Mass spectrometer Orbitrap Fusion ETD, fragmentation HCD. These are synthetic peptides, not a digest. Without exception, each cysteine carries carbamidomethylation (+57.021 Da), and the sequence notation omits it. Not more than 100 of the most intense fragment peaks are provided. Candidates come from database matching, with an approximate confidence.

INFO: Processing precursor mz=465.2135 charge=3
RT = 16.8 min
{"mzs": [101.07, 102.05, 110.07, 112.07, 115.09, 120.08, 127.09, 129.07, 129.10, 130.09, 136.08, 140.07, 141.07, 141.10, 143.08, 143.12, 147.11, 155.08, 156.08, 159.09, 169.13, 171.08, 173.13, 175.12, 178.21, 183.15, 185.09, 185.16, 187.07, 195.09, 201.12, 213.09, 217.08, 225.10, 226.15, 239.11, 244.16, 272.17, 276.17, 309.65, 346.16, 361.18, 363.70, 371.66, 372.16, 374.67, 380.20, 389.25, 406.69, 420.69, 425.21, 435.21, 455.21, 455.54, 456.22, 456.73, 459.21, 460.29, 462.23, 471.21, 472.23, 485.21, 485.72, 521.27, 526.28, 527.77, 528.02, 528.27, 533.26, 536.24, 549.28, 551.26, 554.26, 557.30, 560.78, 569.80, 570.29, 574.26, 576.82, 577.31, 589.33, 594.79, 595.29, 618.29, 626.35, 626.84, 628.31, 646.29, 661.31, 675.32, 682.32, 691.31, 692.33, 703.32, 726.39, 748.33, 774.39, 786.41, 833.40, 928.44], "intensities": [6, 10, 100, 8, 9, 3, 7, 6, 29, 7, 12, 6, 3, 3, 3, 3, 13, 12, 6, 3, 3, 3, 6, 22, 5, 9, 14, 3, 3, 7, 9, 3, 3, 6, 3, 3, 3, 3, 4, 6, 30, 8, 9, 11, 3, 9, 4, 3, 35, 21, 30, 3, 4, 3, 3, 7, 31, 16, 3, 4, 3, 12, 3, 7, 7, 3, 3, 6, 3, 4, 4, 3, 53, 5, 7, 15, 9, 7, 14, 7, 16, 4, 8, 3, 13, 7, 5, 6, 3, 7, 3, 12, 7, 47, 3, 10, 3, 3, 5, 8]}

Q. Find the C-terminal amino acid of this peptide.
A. Arginine, i.e. R.

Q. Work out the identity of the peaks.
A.
175.12	y1 +R
425.21	y3 +SY
554.26	y4 +E
691.31	y5 +H
346.16	y5^2
748.33	y6 +G
374.67	y6^2
646.29	b5
703.32	b6 +G
420.69	b7^2 +H
485.21	b8^2 +E
536.24	y4-18
618.29	a5
675.32	a6
459.21	p-18^3
195.09	int(GH)
217.08	int(ES)
102.05	immonium E
110.07	immonium H
136.08	immonium Y
159.09	immonium W
485.72	b8^2 13C
692.33	y5 13C

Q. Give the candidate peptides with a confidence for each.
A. SRESWGHESYR
Assignment confidence: 0.99

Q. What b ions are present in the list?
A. b5, b6, b7 and b8.

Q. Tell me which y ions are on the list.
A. y1, y3, y4, y5 and y6.

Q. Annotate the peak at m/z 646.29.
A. m/z 646.29 is labelled b5, which refers to the first 5 residues (SRESW), charge 1+.

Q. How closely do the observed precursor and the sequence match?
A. The error is +1.1 ppm, given a calculated m/z of 465.2130.